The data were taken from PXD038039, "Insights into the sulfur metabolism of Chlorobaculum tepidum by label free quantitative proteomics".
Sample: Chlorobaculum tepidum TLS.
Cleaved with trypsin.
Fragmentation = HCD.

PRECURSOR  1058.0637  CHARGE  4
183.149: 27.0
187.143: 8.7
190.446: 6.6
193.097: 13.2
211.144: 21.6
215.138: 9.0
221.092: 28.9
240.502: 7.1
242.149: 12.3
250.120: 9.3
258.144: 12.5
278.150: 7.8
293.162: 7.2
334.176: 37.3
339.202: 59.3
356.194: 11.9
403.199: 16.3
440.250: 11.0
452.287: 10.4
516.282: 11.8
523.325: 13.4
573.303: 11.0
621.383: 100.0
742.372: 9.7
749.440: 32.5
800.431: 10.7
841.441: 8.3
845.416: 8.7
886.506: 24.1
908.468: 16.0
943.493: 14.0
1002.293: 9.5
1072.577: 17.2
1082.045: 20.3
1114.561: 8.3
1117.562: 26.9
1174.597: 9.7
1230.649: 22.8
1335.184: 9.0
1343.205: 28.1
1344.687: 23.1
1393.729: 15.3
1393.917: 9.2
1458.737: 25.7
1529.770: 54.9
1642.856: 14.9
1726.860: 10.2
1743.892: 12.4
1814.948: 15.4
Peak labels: 183.149 [PL-28 internal], 187.143 [TI-28 internal], 193.097 [a2], 211.144 [PL internal], 215.138 [TI internal], 221.092 [b2], 242.149 [LQ internal], 258.144 [SLG internal], 334.176 [b3], 339.202 [PLQ internal], 356.194 [GIGQ internal], 440.250 [TPLQ internal], 452.287 [PLQL internal], 523.325 [PLQLA internal], 621.383 [y5], 749.440 [y6], 886.506 [y7], 943.493 [y17^2+], 1072.577 [y8], 1082.045 [y19^2+], 1117.562 [y20^2+], 1230.649 [y10], 1343.205 [y24^2+], 1344.687 [y11], 1393.729 [y25^2+], 1458.737 [y12], 1529.770 [y13], 1642.856 [y14], 1743.892 [y15], 1814.948 [y16]
Possible sequences:
#1 GYLVSLGIGQGELGVTPLQLANYAATIANNGTWHQPHIVR (confidence 90%)
Modifications: none
Theoretical neutral mass: 4228.2182 Da
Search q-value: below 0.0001
Protein's organism: Chlorobaculum tepidum
Order not shown by the fragments: G1-Y2, V4-V15, P17-L20, N22-Y23, G31-T32, P36-R40